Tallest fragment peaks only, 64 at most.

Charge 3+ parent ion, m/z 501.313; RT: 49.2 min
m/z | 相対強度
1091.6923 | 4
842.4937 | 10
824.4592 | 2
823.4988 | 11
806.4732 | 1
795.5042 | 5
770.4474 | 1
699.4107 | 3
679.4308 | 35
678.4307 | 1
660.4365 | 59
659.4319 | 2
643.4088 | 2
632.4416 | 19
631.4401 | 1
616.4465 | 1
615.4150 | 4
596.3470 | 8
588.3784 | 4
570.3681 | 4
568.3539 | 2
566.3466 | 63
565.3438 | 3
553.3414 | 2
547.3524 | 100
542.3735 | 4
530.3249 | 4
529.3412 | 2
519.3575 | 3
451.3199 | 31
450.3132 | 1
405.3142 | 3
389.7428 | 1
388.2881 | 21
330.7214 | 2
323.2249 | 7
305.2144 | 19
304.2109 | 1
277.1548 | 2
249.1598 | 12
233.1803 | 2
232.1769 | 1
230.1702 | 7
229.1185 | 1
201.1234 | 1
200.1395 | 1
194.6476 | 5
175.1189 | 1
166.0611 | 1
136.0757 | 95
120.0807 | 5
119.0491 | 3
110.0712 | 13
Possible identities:
1. K(+304.21)NIYIDK(+304.21), 70%
2. (+304.21)-KNIYIDK(+304.21), 10%
Localization is not certain.
Precursor neutral mass: 1500.917 Da
Fragment annotation (top candidate): 451.3199 [y1] | 566.3466 [y2] | 679.4308 [y3] | 842.4937 [y4] | 547.3524 [b2] | 660.4365 [b3] | 330.7214 [b3^2] | 823.4988 [b4] | 529.3412 [b2-H2O] | 530.3249 [b2-NH3] | 643.4088 [b3-NH3] | 806.4732 [b4-NH3] | 405.3142 [a1] | 519.3575 [a2] | 632.4416 [a3] | 795.5042 [a4] | 201.1234 [ID-CO internal] | 229.1185 [ID internal] | 249.1598 [IY-CO internal] | 277.1548 [IY internal] | 136.0757 [immonium Y] | 305.2144 [cleaved tag]

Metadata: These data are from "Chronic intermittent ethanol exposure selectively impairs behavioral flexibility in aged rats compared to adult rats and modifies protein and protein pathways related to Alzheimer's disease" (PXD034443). Source species: Rattus norvegicus. The sample: material: hippocampus; time: young adult (8 weeks old at start); tmt mix: ethanol gavage and water gavage rats; fraction: 5. Protein digestion was performed with trypsin. Instrument | Q Exactive HF.